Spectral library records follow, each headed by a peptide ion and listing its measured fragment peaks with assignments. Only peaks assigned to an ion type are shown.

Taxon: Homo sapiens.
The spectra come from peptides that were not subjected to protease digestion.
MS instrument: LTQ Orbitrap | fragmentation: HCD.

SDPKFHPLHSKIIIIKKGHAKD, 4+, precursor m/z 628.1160
{110.07, 8} (imm H) / {175.07, 11} (a2) / {203.07, 11} (b2) / {262.14, 8} (y2) / {333.17, 4} (y3) /
{373.22, 6} (internal PKF) / {448.77, 3} (y8 2+) / {510.28, 11} (internal PKFH) / {527.26, 9} (y5) / {529.99, 9} (y14 3+) /
{563.33, 4} (internal PLHSK) / {577.60, 94} (y20 4+) / {577.85, 100} (y20 4+ isotope) / {600.04, 18} (y16 3+) / {618.40, 3} (y11 2+) /
{623.86, 5} (parent-NH3 4+) / {624.11, 6} (parent-NH3 4+ isotope) / {645.72, 5} (y17 3+) / {646.06, 8} (y17 3+ isotope) / {655.35, 12} (y6) /
{694.75, 14} (y18 3+) / {712.34, 11} (b6) / {720.41, 4} (internal PKFHPL) / {725.96, 10} (y13 2+) / {737.44, 8} (y19 3+) /
{750.92, 6} (b13 2+) / {769.80, 23} (y20 3+) / {783.45, 11} (y7) / {794.49, 11} (y14 2+) / {807.46, 3} (b14 2+) /
{807.96, 4} (b14 2+ isotope) / {896.53, 8} (y8) / {899.55, 18} (y16 2+) / {1009.61, 6} (y9) / {1122.69, 4} (y10)
Assignment confidence: almost certain, 99%

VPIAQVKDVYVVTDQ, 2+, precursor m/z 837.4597
{130.05, 29} (y1-NH3) / {136.08, 37} (imm Y) / {147.08, 100} (y1) / {169.13, 14} (a2) / {183.15, 16} (internal PI-CO) /
{197.13, 22} (b2) / {201.12, 7} (internal VT) / {211.14, 7} (internal PI) / {217.08, 18} (internal TD) / {235.14, 9} (internal VY-CO) /
{244.09, 14} (y2-H2O) / {245.08, 17} (y2-NH3) / {262.10, 74} (y2) / {263.14, 17} (internal VY) / {282.18, 14} (internal PIA) /
{298.14, 10} (internal VTD-H2O) / {310.21, 12} (b3) / {316.15, 7} (internal VTD) / {345.14, 15} (y3-H2O) / {362.21, 6} (internal VYV) /
{363.15, 48} (y3) / {381.25, 12} (b4) / {410.24, 17} (internal PIAQ) / {444.21, 6} (y4-H2O) / {462.22, 20} (y4) /
{475.79, 9} (b9 2+) / {477.23, 9} (internal DVYV) / {481.31, 6} (a5) / {509.31, 51} (b5) / {557.32, 23} (b10 2+) /
{580.38, 8} (a6) / {606.85, 7} (b11 2+) / {608.38, 43} (b6) / {736.47, 14} (b7) / {851.50, 28} (b8) /
{950.57, 42} (b9) / {1085.63, 6} (a10) / {1113.63, 61} (b10) / {1184.70, 7} (a11) / {1212.69, 64} (b11) /
{1311.76, 24} (b12) / {1364.70, 7} (y12)
Assignment confidence: almost certain, 99%

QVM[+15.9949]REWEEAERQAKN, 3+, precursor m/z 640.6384
{133.06, 71} (y1) / {159.09, 14} (imm W) / {200.14, 25} (a2) / {261.15, 12} (y2) / {408.72, 12} (y7 2+) /
{473.24, 11} (y8 2+) / {488.22, 9} (b7 2+) / {619.30, 79} (parent-CH4SO 3+) / {634.63, 55} (parent-H2O 3+) / {634.96, 100} (parent-NH3 3+) /
{643.28, 11} (b5-NH3) / {728.36, 8} (y6-NH3) / {794.86, 8} (b12 2+) / {795.36, 11} (b12 2+ isotope) / {816.43, 9} (y7) /
{821.37, 8} (b13-H2O 2+) / {821.87, 28} (b13-NH3 2+) / {829.36, 13} (b6-NH3) / {830.38, 32} (b13 2+) / {846.39, 9} (b6) /
{885.42, 11} (b14-H2O 2+) / {885.92, 17} (b14-NH3 2+) / {894.42, 39} (b14 2+) / {894.92, 46} (b14 2+ isotope) / {896.42, 9} (y14 2+) /
{911.43, 9} (b7-CH4SO) / {928.45, 9} (y8-NH3) / {945.47, 15} (y8) / {1074.51, 8} (y9)
Assignment confidence: almost certain, 99%